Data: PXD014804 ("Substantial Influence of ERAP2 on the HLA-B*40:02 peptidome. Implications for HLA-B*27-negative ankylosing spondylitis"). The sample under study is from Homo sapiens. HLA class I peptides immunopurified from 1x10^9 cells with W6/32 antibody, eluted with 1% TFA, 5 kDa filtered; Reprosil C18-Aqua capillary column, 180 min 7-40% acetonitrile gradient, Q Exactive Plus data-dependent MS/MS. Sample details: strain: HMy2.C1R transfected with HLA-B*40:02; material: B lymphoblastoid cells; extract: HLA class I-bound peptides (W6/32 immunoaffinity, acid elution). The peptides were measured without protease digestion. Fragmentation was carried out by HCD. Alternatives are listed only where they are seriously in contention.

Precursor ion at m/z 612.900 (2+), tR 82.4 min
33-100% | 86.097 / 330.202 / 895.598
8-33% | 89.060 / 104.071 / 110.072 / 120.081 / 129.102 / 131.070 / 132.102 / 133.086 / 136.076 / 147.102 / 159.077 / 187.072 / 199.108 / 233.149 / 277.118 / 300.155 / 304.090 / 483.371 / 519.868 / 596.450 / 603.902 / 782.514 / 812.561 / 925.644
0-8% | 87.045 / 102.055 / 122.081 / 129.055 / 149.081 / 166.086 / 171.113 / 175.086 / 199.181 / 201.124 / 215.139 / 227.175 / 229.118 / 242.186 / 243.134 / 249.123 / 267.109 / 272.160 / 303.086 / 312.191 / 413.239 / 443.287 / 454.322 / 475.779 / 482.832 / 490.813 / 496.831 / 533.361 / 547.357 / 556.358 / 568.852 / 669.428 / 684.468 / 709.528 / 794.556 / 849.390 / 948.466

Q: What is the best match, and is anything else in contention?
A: GEILKKIIPTL - 0.99

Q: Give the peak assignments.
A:
86.10 → L/I immonium
330.20 → y(3)
895.60 → b(8)
300.16 → b(3)
199.11 → PT internal
132.10 → y(1)
187.07 → b(2)
782.51 → b(7)
233.15 → y(2)
812.56 → y(7)
519.87 → y(9)++
159.08 → a(2)
925.64 → y(8)
312.19 → y(3)-H2O
171.11 → PT-CO internal
413.24 → b(4)
443.29 → y(4)
102.06 → E immonium
669.43 → b(6)
794.56 → y(7)-H2O
684.47 → y(6)
272.16 → a(3)
199.18 → IL-CO internal
547.36 → b(10)++
243.13 → EI internal
215.14 → y(2)-H2O
227.18 → IL internal
242.19 → LK internal
454.32 → y(8)-H2O++
496.83 → b(9)++